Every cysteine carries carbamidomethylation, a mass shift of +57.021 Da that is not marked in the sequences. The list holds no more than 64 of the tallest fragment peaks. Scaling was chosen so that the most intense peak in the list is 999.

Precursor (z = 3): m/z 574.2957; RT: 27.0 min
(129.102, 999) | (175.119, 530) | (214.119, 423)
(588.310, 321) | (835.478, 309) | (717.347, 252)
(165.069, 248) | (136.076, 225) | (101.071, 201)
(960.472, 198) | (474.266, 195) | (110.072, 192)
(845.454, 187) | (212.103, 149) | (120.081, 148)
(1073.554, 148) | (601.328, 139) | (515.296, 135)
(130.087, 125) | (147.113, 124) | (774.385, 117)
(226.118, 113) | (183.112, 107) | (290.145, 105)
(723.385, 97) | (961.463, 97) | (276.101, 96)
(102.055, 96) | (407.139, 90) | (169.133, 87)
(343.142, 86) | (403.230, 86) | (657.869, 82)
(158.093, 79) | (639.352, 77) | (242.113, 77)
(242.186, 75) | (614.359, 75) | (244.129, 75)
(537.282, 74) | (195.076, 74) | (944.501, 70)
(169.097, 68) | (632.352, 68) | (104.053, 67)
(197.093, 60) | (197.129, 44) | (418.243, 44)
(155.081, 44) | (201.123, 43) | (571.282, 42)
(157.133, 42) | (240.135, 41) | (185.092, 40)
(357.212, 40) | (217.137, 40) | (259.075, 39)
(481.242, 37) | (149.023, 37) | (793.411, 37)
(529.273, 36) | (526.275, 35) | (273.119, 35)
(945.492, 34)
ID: M[Oxidation]QMLKLDKENALDR
Reliability: 50%
Alternatives: M[Oxidation]QMLKLDKENAIDR (confidence 50%)
I/L variants: identical fragment masses.
Labelled peaks under the best match: 101.071 [imm Q] | 102.055 [imm E] | 104.053 [imm M] | 158.093 [y1-NH3] | 175.119 [y1] | 212.103 [b2-CH4SO] | 259.075 [b2-NH3] | 273.119 [y2-NH3] | 276.101 [b2] | 290.145 [y2] | 343.142 [b3-CH4SO] | 357.212 [int KLD] | 403.230 [y3] | 407.139 [b3] | 474.266 [y4] | 537.282 [y9²⁺] | 571.282 [y5-NH3] | 588.310 [y5] | 601.328 [y10²⁺] | 657.869 [y11²⁺] | 717.347 [y6] | 723.385 [y12²⁺] | 845.454 [y7] | 960.472 [y8] | 1073.554 [y9]

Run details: organism=Homo sapiens. Recorded for this sample: material: primary fibroblasts; treatment: untreated control; extract: nuclear protein fraction; method: LC-MS/MS Q Exactive, data-dependent, label-free. Proteins were subjected to digestion with trypsin. The peptide ions were fragmented by HCD.